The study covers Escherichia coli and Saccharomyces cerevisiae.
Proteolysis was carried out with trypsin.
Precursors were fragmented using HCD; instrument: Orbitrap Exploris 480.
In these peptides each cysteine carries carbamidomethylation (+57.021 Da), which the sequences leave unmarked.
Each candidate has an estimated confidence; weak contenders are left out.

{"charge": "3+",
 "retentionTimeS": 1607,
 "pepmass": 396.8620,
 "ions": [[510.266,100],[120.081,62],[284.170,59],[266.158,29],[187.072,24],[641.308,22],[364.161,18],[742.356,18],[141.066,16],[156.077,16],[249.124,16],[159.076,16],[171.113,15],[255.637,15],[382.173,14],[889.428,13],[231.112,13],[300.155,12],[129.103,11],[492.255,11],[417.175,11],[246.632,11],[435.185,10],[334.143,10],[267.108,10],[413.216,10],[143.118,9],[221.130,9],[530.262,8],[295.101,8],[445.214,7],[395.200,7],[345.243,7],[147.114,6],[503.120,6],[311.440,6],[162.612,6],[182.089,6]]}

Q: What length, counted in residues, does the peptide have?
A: 10 residues in total.

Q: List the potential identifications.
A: LGEFTMPEHK, 99%

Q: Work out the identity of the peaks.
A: Imm-F (120.081), y1-H2O (129.103), a2 (143.118), y1 (147.114), int(GE-CO) (159.076), b2 (171.113), int(GE) (187.072), int(FT-CO) (221.130), int(FT-H2O) (231.112), y4-H2O 2+ (246.632), int(FT) (249.124), y4 2+ (255.637), int(EH) (267.108), y2 (284.170), b3 (300.155), int(PEH) (364.161), y3-H2O (395.200), y3 (413.216), int(GEFT) (435.185), y7 2+ (445.214), y4-H2O (492.255), y4 (510.266), b5-H2O (530.262), y5 (641.308), y6 (742.356), y7 (889.428)

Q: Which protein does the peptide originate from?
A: Right origin-binding protein (rob, P0ACI1, Escherichia coli), residues 120 to 129.

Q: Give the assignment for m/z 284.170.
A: The signal at m/z 284.170 is annotated y2: the last 2 residues (HK), charge 1+.

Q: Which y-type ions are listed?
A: y1, y2, y3, y4, y5, y6 and y7.